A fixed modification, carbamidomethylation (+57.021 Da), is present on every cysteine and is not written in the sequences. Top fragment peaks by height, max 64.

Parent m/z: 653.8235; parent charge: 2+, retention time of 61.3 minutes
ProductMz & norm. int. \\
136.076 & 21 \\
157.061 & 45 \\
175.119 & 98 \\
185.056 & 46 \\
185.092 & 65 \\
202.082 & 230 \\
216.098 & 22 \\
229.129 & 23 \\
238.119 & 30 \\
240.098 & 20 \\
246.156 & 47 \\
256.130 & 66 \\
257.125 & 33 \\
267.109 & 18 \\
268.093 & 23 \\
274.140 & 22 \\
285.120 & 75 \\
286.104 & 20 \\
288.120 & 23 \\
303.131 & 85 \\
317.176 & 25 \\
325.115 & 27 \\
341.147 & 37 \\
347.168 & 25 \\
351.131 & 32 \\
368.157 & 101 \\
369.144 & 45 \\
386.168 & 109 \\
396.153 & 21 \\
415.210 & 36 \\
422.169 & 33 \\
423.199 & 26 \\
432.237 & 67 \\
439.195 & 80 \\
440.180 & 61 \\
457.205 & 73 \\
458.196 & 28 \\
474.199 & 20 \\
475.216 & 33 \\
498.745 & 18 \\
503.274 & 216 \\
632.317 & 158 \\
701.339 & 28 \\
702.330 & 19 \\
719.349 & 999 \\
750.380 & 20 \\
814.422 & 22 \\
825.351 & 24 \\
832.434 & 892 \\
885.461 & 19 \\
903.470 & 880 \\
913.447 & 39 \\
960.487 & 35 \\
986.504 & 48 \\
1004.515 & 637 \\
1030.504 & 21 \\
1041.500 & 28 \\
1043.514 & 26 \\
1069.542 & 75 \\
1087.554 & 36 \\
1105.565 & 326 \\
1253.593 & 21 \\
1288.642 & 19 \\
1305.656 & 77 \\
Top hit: SNTTAISEAWAR - secure
Calculated mass: 1305.6313 Da
Precursor error: +0.9 ppm
Intensity explained: 81%
Cleavages seen: 10 of 11
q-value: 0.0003
Protein match: Tubulin/FtsZ 2-layer sandwich domain-containing protein (g.28699, A0A1B6EJZ0)
Peptide ends: one end was not made by the enzyme
Matched peaks:
175.119,y1
185.056,b2-NH3
202.082,b2
216.098,int NT
229.129,y2-NH3
246.156,y2
256.130,int TTA-H2O
274.140,int TTA
285.120,b3-H2O
286.104,b3-NH3
288.120,int SEA
303.131,b3
386.168,b4-H2O
415.210,y3-NH3
432.237,y3
457.205,b5-H2O
474.199,int SEAW
475.216,b5
503.274,y4
632.317,y5
701.339,y6-H2O
719.349,y6
814.422,y7-H2O
832.434,y7
885.461,y8-H2O
903.470,y8
986.504,y9-H2O
1004.515,y9
1087.554,y10-H2O
1105.565,y10

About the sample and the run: Conditions of this sample: organism: Cuerna striata; material: spermatostyles (pooled from several males); extract: SDS-PAGE gel slice, in-gel tryptic digest; fraction: gel slice 2. Protein digestion was performed with trypsin. Which instrument? Orbitrap Fusion Lumos.